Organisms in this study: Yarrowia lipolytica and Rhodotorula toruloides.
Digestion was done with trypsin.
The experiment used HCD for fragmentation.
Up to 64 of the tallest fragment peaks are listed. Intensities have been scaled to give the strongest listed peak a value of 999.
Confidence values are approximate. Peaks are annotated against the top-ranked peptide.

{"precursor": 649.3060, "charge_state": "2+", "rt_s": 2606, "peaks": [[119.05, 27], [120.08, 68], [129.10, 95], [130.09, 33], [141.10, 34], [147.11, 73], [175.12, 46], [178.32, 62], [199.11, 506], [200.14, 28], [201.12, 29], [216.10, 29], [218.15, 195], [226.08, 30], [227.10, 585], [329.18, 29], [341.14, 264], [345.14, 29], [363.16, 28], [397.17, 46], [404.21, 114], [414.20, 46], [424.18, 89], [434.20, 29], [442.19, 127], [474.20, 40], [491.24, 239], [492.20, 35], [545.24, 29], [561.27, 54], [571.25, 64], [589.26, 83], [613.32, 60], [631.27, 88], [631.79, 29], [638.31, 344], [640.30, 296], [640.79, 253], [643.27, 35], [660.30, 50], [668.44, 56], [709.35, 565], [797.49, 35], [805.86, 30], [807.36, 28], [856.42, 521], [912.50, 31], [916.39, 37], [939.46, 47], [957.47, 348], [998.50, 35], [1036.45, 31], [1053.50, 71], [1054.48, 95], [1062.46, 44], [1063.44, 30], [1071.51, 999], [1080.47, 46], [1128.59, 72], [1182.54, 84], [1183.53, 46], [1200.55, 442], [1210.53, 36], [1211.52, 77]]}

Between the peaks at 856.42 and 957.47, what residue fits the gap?
For a gap of 101.05, the match is threonine (T), with residue mass 101.05.

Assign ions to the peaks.
147.11: y1
218.15: y2
404.21: y4
491.24: y5
638.31: y6
709.35: y7
856.42: y8
957.47: y9
1071.51: y10
1200.55: y11
227.10: b2
341.14: b3
442.19: b4
589.26: b5
660.30: b6
807.36: b7
1080.47: b10
129.10: y1-H2O
130.09: y1-NH3
200.14: y2-H2O
201.12: y2-NH3
329.18: y3-H2O
939.46: y9-H2O
1053.50: y10-H2O
1054.48: y10-NH3
1182.54: y11-H2O
1183.53: y11-NH3
424.18: b4-H2O
571.25: b5-H2O
643.27: b6-NH3
1062.46: b10-H2O
1063.44: b10-NH3
199.11: a2
414.20: a4
561.27: a5
640.30: p-H2O^2
640.79: p-NH3^2
216.10: internal NT
363.16: internal NTF
434.20: internal NTFA
492.20: internal ENTF
120.08: F immonium

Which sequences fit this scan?
PENTFAFSGEAK
Match confidence: firm
Competing matches: -

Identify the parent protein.
Inorganic pyrophosphatase (RHTO0S_03e03224g, A0A061ATN9, Rhodotorula toruloides), residues 200 to 211 (shared; other genes: 3).

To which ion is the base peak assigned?
What appears at m/z 1071.51 is y10, namely the last 10 residues (NTFAFSGEAK), charge 1+.

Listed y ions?
y1, y2, y4, y5, y6, y7, y8, y9, y10 and y11.